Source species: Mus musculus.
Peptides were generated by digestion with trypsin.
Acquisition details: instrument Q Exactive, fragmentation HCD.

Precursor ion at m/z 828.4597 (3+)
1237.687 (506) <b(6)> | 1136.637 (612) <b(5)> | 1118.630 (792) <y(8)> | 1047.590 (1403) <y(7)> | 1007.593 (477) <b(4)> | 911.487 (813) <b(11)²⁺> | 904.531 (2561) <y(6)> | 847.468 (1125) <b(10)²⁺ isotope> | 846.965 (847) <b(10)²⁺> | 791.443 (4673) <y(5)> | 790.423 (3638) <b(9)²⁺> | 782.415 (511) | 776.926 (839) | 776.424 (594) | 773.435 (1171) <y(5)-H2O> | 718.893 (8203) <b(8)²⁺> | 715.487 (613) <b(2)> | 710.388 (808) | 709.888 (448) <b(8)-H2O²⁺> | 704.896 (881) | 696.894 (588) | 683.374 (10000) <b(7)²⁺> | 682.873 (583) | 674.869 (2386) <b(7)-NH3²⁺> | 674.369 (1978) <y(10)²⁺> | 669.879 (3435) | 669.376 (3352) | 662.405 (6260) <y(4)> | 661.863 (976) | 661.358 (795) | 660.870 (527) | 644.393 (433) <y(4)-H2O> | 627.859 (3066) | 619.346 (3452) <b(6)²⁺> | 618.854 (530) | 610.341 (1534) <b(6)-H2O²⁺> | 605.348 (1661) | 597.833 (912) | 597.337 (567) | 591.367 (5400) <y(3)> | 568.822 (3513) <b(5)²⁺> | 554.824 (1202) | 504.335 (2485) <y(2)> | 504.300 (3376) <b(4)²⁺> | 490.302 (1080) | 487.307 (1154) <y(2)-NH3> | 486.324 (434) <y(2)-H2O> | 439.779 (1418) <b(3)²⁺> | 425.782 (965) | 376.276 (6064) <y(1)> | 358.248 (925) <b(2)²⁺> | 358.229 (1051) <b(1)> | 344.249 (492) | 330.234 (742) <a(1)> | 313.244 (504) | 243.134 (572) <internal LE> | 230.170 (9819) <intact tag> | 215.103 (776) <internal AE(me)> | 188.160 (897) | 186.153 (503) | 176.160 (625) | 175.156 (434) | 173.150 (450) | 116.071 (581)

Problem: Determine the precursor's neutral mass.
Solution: 2482.357 Da, i.e. (m/z − 1.00728) × 3.

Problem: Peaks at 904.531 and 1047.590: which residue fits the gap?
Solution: gap=143.059; residue=glutamate (E) with methylation; residue mass=143.058

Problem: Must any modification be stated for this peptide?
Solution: Yes, this peptide carries a TMT 6/10/11-plex tag on the N-terminus, a TMT 6/10/11-plex tag on K2, methylation on E9 and a TMT 6/10/11-plex tag on K15.

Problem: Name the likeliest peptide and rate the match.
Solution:
* (tmt)-QK(tmt)YEETQAE(me)LEASQK(tmt) - 0.90

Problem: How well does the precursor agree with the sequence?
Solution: Against the calculated m/z of 828.4581, the error is +2.0 ppm.

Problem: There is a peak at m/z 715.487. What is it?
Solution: m/z 715.487 = b(2); the first 2 residues (QK), charge 1+.